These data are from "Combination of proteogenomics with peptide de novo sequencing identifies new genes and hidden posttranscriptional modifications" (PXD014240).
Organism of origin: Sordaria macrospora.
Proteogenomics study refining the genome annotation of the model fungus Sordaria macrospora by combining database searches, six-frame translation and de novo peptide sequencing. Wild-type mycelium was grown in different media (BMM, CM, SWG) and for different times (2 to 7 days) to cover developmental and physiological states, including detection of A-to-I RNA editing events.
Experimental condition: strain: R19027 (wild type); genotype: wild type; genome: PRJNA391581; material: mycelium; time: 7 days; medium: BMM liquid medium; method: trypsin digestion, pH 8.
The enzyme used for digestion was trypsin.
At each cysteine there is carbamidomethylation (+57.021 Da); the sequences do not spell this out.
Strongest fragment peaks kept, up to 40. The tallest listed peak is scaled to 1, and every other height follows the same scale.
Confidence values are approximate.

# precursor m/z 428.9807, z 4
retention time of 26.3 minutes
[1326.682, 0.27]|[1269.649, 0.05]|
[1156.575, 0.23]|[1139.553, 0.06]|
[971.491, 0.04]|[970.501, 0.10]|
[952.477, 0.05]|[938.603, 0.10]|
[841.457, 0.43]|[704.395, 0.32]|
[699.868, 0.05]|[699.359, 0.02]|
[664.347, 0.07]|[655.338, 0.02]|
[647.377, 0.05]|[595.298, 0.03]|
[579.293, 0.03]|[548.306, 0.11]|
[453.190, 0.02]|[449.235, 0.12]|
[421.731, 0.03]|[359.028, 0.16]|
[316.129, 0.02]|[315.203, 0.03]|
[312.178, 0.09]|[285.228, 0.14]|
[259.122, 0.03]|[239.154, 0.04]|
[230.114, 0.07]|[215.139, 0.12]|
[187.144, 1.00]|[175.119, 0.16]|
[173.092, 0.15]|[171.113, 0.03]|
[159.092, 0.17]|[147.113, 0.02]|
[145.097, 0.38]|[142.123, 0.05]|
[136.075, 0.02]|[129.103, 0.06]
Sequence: TITAGIWEHGVVHHR
Assignment confidence: 99%
Formula: C77H117N25O20 | Calculated monoisotopic mass: 1711.8907 Da | Mass error: +1.8 ppm | Matched intensity: 82% | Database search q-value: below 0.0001 | Neutral mass: 1711.894 Da
Peak identities: 187.144: a2+, 841.457: y7+, 145.097: int(TA-CO), 704.395: y6+, 1326.682: y11+, 1156.575: y9+, 159.092: W immonium, 175.119: y1+, 173.092: int(TA), 449.235: y3+, 215.139: b2+, 548.306: y4+, 970.501: y8+, 312.178: y2+, 230.114: int(TAG), 1139.553: y9-NH3+, 952.477: y8-H2O+, 647.377: y5+, 1269.649: y10+, 171.113: int(GI), 699.359: y12++, 316.129: int(WE), 655.338: y11-NH3++, 453.190: int(WEH)